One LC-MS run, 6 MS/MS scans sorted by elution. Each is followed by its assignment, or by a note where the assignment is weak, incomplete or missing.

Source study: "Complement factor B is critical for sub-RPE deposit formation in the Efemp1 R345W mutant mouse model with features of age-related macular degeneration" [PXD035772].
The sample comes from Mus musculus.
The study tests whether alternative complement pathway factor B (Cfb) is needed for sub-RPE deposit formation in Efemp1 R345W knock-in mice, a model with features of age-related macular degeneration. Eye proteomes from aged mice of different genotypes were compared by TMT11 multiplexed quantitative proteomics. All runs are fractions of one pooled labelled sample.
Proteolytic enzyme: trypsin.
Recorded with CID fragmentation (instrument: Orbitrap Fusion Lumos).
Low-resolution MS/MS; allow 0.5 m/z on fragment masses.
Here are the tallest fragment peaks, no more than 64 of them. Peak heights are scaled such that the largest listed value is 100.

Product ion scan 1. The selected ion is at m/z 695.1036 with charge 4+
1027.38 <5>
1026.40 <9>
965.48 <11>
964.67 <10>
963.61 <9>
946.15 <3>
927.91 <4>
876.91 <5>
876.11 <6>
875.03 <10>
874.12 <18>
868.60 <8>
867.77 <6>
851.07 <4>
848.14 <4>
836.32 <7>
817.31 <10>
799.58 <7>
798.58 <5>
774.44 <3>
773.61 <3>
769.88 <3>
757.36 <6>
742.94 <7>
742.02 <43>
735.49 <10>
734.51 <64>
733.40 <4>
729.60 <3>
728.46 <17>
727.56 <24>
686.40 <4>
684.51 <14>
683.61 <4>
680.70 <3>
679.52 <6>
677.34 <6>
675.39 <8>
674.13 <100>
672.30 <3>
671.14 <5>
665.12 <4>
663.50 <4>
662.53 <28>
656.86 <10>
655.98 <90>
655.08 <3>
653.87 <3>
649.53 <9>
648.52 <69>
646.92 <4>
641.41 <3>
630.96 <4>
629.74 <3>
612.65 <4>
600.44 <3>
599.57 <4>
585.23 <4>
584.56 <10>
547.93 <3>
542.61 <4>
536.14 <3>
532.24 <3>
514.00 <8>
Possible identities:
1) (tmt)-GSTGPAGIRGPN(deam)GDAGRP(ox)GEPGLMGPR | high, 85%
2) (tmt)-GSTGPAGIRGPN(deam)GDAGRPGEP(ox)GLMGPR | very low, 10%
Mods: a TMT 6/10/11-plex tag on the N-terminus, deamidation on N12 and oxidation on P18
Share of listed intensity explained: 46%
Species: Mus musculus
Precursor neutral mass: 2776.385 Da
Fragment ions for the leading candidate:
655.98 → y13++
648.52 → b12++
734.51 → b14++
742.02 → y15++
727.56 → y7+
684.51 → b20+++
584.56 → y18+++ or b17+++
817.31 → b24+++
1026.40 → y10+ or b9+
868.60 → b26+++
757.36 → b7+
532.24 → b4+

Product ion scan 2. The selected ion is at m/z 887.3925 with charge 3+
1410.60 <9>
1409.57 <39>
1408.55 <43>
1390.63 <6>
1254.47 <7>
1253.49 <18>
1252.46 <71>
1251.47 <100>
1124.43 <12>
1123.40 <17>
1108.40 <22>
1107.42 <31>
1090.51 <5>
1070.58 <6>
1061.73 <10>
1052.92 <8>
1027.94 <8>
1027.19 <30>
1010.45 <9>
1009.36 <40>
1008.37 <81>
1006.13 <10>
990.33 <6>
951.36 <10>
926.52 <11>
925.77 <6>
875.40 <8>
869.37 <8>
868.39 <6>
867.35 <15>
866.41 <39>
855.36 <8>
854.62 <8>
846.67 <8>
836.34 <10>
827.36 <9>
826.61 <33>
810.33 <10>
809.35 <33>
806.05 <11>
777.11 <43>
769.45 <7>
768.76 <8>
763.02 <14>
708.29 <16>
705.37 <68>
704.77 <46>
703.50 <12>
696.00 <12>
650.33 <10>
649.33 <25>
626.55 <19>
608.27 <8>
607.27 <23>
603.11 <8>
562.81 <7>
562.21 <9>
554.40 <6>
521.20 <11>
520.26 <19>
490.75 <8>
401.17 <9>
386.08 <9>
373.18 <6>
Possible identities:
1) (tmt)-GSFQC(cam)GPC(cam)QPGFVGDQTSGC(cam)QR at M+1 | very high, 99%
Mods: a TMT 6/10/11-plex tag on the N-terminus, carbamidomethylation on C5, carbamidomethylation on C8 and carbamidomethylation on C20
Share of listed intensity explained: 75%
Precursor neutral mass: 2659.156 Da (M+1 peak)
Fragment ions:
1251.47 → b9+
1008.37 → y9+
1252.46 → b9+ 13C
704.77 → y13++
777.11 → b12++
1408.55 → y13+
1009.36 → y9+ 13C
866.41 → b6+
1409.57 → y13+ 13C
809.35 → b5+
826.61 → b13++
1107.42 → y10+
1027.19 → b17++
649.33 → b4+
607.27 → y5+
1108.40 → y10+ 13C
520.26 → y4+
1123.40 → b8+
708.29 → y6+
867.35 → b6+ 13C
696.00 → y13-H2O++
1124.43 → b8+ 13C
703.50 → b11++
810.33 → b5+ 13C
951.36 → y8+
836.34 → y7+
650.33 → b4+ 13C
1006.13 → y18++
562.21 → b8++
768.76 → y14++
855.36 → b14++
608.27 → y5+ 13C
1070.58 → b18++
990.33 → y9-H2O+
925.77 → y17++
1390.63 → y13-H2O+
554.40 → y10++

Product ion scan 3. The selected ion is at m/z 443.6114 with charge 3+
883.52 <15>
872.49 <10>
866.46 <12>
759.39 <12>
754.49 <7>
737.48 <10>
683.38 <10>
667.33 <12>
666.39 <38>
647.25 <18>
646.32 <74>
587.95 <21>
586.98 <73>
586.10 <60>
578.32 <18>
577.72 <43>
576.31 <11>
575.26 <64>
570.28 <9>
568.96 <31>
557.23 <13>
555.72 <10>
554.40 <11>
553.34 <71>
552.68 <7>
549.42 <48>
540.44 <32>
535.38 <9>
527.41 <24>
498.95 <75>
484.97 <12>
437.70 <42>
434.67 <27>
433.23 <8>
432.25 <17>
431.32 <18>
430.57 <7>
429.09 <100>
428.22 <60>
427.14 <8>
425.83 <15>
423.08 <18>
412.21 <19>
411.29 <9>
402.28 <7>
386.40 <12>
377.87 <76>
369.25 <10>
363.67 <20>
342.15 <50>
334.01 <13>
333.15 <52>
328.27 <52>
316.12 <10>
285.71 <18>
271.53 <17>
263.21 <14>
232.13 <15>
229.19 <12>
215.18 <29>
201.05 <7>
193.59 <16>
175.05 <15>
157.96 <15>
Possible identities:
1) (tmt)-RAILAELTGR | very high, 99%
Mods: a TMT 6/10/11-plex tag on the N-terminus
Share of listed intensity explained: 47%
Species: Mus musculus
Precursor neutral mass: 1327.812 Da
Specificity: one end was not made by the enzyme
Fragment ions:
377.87 → b5++
498.95 → b7++
646.32 → y6+
575.26 → y5+
333.15 → y3+
342.15 → b4++
549.42 → b8++
577.72 → b9++
437.70 → precursor-H2O+++
540.44 → b8-H2O++
568.96 → b9-H2O++
285.71 → b3++
647.25 → y6+ 13C
193.59 → b1++
883.52 → b6+
232.13 → y2+
175.05 → y1+
759.39 → y7+
229.19 → b2++
386.40 → b1+
576.31 → y5+ 13C
872.49 → y8+
683.38 → b4+
316.12 → y3-NH3+
570.28 → b3+
754.49 → b5+

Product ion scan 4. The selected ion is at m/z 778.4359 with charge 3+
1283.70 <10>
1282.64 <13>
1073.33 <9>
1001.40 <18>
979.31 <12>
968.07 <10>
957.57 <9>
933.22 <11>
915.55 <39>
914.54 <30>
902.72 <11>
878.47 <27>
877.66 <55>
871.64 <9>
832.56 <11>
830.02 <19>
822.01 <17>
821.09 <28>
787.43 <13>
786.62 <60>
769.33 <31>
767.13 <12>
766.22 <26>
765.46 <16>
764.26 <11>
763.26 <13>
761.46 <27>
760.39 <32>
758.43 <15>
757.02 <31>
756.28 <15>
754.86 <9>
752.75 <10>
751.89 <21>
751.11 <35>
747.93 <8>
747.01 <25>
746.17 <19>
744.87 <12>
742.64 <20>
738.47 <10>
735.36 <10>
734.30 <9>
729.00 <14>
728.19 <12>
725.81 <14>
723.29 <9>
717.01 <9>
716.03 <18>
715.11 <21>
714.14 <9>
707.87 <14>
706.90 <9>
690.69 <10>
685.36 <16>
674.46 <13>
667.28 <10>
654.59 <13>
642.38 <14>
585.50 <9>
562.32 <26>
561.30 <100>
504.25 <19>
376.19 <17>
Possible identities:
1) (tmt)-ENVLTQSPAIM(ox)AASLGQK(tmt) at M+1 | high, 95%
Mods: a TMT 6/10/11-plex tag on the N-terminus, oxidation on M11 and a TMT 6/10/11-plex tag on K18
Share of listed intensity explained: 44%
Precursor neutral mass: 2332.286 Da (M+1 peak)
Fragment ions:
561.30 → y3+
786.62 → b13++
877.66 → b15-H2O++
751.11 → b12++
769.33 → b5-NH3+
914.54 → b6+
761.46 → y5+
562.32 → y3+ 13C
504.25 → y2+
830.02 → b14++
1001.40 → b7+
376.19 → y1+
685.36 → b4+
758.43 → a5+
1282.64 → b10+
674.46 → y4+
832.56 → y6+
1283.70 → b10+ 13C
585.50 → b9++

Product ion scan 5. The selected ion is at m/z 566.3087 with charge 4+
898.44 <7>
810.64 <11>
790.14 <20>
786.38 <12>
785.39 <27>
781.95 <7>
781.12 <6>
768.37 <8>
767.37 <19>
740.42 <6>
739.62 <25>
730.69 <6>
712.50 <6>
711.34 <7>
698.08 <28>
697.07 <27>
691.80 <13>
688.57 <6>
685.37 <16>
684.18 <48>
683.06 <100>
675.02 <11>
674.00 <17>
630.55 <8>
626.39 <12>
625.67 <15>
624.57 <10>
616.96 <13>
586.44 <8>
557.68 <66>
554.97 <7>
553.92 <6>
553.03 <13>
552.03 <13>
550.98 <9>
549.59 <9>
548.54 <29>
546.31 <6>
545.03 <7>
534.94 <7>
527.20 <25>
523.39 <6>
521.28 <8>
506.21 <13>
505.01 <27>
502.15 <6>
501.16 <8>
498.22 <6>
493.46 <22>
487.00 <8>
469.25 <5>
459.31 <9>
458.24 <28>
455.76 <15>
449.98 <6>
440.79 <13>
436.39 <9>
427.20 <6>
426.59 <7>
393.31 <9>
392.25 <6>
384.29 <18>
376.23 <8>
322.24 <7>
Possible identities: unidentified
Precursor neutral mass: 2261.206 Da

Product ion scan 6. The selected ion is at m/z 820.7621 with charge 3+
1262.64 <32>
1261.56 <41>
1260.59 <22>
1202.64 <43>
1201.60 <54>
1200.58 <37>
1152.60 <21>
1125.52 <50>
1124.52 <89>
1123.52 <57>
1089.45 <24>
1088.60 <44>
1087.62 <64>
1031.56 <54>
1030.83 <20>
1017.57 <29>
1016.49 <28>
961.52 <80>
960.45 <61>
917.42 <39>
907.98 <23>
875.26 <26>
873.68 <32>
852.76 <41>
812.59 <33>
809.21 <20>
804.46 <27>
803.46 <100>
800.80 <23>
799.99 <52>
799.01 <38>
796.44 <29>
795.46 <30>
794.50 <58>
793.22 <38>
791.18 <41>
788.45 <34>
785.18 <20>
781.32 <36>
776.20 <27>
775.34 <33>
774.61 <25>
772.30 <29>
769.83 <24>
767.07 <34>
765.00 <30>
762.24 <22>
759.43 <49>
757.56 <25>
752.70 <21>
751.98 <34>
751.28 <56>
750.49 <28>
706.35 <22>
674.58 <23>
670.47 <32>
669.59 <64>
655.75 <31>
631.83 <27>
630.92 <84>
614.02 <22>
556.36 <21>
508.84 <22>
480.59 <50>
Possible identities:
1) (tmt)-NLVW(diox)NAGALHYSDEVEIIR | high, 90%
Mods: a TMT 6/10/11-plex tag on the N-terminus and dioxidation on W4
Share of listed intensity explained: 25%
Species: Mus musculus
Precursor neutral mass: 2459.264 Da
Fragment ions:
630.92 → y10++
669.59 → b10++
1087.62 → b8+
960.45 → y8+
794.50 → b12++
1123.52 → y9+
751.28 → y13++ or b11++
1088.60 → b8+ 13C
1200.58 → b9+
1016.49 → b7+
1260.59 → y10+
556.36 → b3+
1030.83 → b16++